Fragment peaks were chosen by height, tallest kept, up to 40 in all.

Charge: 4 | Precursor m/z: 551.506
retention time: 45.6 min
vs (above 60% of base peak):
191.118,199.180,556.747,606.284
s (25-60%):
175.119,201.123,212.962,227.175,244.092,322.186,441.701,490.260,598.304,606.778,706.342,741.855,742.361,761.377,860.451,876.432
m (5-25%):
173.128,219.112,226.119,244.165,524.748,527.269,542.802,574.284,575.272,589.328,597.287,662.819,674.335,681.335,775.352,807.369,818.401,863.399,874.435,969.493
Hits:
  AFDQQMASLVTEHM(ox)AGHGTR	99%
Chemical formula: C91H143N29O31S2 | Calculated monoisotopic mass: 2201.9946 Da | Explained intensity: 47% | Taxon: Bos taurus | Measured neutral mass: 2201.995 Da | Order taken from the database: A1-F2, D3-Q5, T11-E12, H13-M14, G16-T19
Annotation: 175.119 is y1; 527.269 is y5; 598.304 is y6; 441.701 is y8^2; 556.747 is y10^2; 606.284 is y11^2; 662.819 is y12^2; 706.342 is y13^2; 741.855 is y14^2; 807.369 is y15^2; 219.112 is b2; 818.401 is y8-CH4SO; 524.748 is y10-CH4SO^2; 574.284 is y11-CH4SO^2; 597.287 is y11-H2O^2; 191.118 is a2; 742.361 is y14^2 13C

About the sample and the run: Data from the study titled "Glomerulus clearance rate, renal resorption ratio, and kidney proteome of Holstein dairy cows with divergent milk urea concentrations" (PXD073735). Species of origin: Bos taurus. Experimental condition: strain: German Holstein; material: kidney cortex and medulla; medium: total mixed ration, 15% crude protein. The digesting enzyme was trypsin. The instrument in this experiment was Q Exactive HF.